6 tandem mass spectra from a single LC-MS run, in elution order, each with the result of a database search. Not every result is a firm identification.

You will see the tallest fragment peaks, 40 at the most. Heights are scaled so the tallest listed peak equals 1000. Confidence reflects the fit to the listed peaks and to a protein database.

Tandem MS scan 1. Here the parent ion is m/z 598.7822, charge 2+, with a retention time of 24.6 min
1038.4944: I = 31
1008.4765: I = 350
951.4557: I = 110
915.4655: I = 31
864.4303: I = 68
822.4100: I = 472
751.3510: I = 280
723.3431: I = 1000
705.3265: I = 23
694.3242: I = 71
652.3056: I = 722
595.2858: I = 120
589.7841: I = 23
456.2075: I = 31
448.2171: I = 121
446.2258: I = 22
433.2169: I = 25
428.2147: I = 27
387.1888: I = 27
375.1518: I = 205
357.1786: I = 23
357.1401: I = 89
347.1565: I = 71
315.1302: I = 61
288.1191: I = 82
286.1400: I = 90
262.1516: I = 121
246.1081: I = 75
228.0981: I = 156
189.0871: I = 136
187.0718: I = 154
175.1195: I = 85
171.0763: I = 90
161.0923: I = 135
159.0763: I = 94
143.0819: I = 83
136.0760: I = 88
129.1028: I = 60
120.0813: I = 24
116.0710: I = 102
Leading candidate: STGEVAGFGESR (confidence 0.99)
Chemical formula: C49H77N15O20
Monoisotopic mass: 1195.5469 Da
Cleavages seen: 9 of 11
Annotation: 120.0813 -> imm(F) | 159.0763 -> int(TG) | 161.0923 -> a2 | 171.0763 -> b2-H2O | 175.1195 -> y1 | 187.0718 -> int(GE) | 189.0871 -> b2 | 228.0981 -> b3-H2O | 246.1081 -> b3 | 262.1516 -> y2 | 286.1400 -> int(GEV) | 288.1191 -> int(TGE) | 347.1565 -> a4 | 357.1401 -> b4-H2O | 357.1786 -> int(GEVA) | 375.1518 -> b4 | 387.1888 -> int(TGEV) | 448.2171 -> y4 | 456.2075 -> b5-H2O | 595.2858 -> y5 | 652.3056 -> y6 | 705.3265 -> y7-H2O | 723.3431 -> y7 | 822.4100 -> y8 | 951.4557 -> y9 | 1008.4765 -> y10

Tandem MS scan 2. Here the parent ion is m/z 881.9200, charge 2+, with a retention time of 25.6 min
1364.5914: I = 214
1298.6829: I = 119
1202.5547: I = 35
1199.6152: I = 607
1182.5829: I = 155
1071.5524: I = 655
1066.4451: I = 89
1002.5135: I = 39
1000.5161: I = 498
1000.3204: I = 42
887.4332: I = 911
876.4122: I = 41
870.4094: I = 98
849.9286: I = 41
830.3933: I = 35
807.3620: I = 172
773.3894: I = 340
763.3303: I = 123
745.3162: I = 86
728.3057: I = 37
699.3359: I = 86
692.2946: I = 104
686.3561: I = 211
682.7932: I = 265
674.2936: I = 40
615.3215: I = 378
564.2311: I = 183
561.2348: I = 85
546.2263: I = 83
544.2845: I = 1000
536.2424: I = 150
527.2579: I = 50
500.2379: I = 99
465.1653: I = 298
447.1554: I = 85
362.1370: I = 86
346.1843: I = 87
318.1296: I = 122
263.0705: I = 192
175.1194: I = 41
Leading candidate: TTDM(+15.99)VQAINSAAPTGGGR (confidence 0.99)
Chemical formula: C70H119N23O28S
Monoisotopic mass: 1761.8316 Da
Cleavages seen: 12 of 17
Annotation: 175.1194 -> y1 | 263.0705 -> int(DM(+15.99)) | 318.1296 -> b3 | 346.1843 -> y4 | 362.1370 -> int(DM(+15.99)V) | 447.1554 -> b4-H2O | 465.1653 -> b4 | 500.2379 -> b5-CH4SO | 527.2579 -> y6-NH3 | 536.2424 -> a5 | 544.2845 -> y6 | 546.2263 -> b5-H2O | 564.2311 -> b5 | 615.3215 -> y7 | 686.3561 -> y8 | 692.2946 -> b6 | 699.3359 -> b7-CH4SO | 745.3162 -> b7-H2O | 763.3303 -> b7 | 773.3894 -> y9 | 849.9286 -> prec-CH4SO²⁺ | 870.4094 -> y10-NH3 | 876.4122 -> b8 | 887.4332 -> y10 | 1000.5161 -> y11 | 1071.5524 -> y12 | 1182.5829 -> y13-NH3 | 1199.6152 -> y13 | 1298.6829 -> y14

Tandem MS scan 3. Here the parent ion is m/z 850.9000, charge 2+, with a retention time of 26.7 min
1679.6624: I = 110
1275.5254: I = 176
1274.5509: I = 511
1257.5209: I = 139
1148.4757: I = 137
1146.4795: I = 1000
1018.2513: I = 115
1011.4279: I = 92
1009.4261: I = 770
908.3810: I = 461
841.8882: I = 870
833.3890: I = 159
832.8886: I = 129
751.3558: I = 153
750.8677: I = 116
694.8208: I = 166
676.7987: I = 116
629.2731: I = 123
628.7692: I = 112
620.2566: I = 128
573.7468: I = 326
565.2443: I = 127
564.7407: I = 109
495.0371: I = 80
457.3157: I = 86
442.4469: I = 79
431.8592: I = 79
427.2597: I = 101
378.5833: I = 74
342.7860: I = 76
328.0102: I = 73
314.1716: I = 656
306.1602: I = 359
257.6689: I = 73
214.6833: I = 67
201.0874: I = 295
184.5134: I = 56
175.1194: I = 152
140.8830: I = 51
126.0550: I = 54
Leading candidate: EALLQHTSEQEEMR (confidence 0.99)
Chemical formula: C69H113N21O27S
Monoisotopic mass: 1699.7835 Da
Cleavages seen: 8 of 13
Annotation: 175.1194 -> y1 | 201.0874 -> b2 | 306.1602 -> y2 | 314.1716 -> b3 | 427.2597 -> b4 | 564.7407 -> y9-H2O²⁺ | 565.2443 -> y9-H2O²⁺ 13C | 573.7468 -> y9²⁺ | 628.7692 -> y10-H2O²⁺ | 629.2731 -> y10-H2O²⁺ 13C | 750.8677 -> y12²⁺ | 841.8882 -> prec-H2O²⁺ | 908.3810 -> y7 | 1009.4261 -> y8 | 1146.4795 -> y9 | 1257.5209 -> y10-NH3 | 1274.5509 -> y10

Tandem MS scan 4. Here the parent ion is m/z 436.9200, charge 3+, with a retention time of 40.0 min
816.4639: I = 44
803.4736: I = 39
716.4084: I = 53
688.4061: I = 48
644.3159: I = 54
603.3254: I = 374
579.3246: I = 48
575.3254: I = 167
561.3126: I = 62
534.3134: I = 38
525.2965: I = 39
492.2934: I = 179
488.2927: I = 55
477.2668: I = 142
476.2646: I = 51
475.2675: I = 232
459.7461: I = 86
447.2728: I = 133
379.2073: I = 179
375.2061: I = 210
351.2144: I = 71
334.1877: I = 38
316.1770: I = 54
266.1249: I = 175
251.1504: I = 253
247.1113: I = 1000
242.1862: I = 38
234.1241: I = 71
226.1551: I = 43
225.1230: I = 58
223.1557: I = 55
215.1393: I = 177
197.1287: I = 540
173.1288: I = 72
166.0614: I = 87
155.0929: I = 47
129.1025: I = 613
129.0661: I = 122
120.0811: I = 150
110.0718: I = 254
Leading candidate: EIIHQLSIKPM (confidence 0.90)
Chemical formula: C59H101N15O16S
Monoisotopic mass: 1307.7271 Da
Cleavages seen: 7 of 10
Annotation: 110.0718 -> imm(H) | 215.1393 -> a2 | 223.1557 -> int(IH-CO) | 225.1230 -> b2-H2O | 226.1551 -> int(KP) | 242.1862 -> int(IK) | 247.1113 -> y2 | 251.1504 -> int(IH) | 266.1249 -> int(HQ) | 375.2061 -> y3 | 379.2073 -> int(IHQ) | 475.2675 -> b4-H2O | 477.2668 -> y8²⁺ | 488.2927 -> y4 | 492.2934 -> int(IIHQ) | 525.2965 -> y9-NH3²⁺ | 575.3254 -> y5 | 603.3254 -> b5-H2O | 688.4061 -> y6 | 716.4084 -> b6-H2O | 816.4639 -> y7

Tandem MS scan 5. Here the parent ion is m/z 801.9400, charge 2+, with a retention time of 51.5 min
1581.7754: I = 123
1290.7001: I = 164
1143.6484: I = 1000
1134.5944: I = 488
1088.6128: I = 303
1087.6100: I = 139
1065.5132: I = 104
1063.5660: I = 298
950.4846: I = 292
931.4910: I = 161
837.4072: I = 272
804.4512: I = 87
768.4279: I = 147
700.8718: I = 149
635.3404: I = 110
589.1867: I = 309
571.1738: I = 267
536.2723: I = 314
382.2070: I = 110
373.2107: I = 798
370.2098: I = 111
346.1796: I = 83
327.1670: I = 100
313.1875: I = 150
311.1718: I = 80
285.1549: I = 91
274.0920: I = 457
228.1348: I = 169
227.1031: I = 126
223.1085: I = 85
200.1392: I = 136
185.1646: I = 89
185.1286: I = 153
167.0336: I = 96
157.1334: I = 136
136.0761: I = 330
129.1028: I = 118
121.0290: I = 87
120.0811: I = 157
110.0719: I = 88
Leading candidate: AIQGVALLSDVYPEK (confidence 0.99)
Chemical formula: C73H119N17O23
Monoisotopic mass: 1601.8665 Da
Cleavages seen: 10 of 14
Annotation: 129.1028 -> y1-H2O | 136.0761 -> imm(Y) | 157.1334 -> a2 | 185.1286 -> b2 | 227.1031 -> int(PE) | 228.1348 -> int(GVA) | 285.1549 -> int(QGV) | 313.1875 -> b3 | 370.2098 -> b4 | 373.2107 -> y3 | 536.2723 -> y4 | 635.3404 -> y5 | 700.8718 -> y13-H2O²⁺ | 837.4072 -> y7 | 950.4846 -> y8 | 1063.5660 -> y9 | 1134.5944 -> y10 | 1290.7001 -> y12

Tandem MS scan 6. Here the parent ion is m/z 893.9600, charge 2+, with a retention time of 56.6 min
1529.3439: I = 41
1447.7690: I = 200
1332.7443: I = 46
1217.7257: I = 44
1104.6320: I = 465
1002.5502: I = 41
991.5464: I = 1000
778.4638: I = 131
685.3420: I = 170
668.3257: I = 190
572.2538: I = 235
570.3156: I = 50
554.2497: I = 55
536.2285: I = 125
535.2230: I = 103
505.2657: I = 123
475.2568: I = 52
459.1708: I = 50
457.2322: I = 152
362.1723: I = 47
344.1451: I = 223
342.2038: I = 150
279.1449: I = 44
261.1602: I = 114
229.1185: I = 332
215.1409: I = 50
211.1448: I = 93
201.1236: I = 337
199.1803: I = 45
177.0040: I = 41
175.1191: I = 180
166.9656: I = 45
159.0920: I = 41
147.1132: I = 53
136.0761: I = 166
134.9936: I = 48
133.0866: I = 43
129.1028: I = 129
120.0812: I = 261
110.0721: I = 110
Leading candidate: IEPDDILPLNEIYDK (confidence 0.60)
Annotation: 129.1028 -> y1-H2O | 136.0761 -> imm(Y) | 147.1132 -> y1 | 215.1409 -> a2

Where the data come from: The biological material was derived from Homo sapiens. Fragmentation | HCD.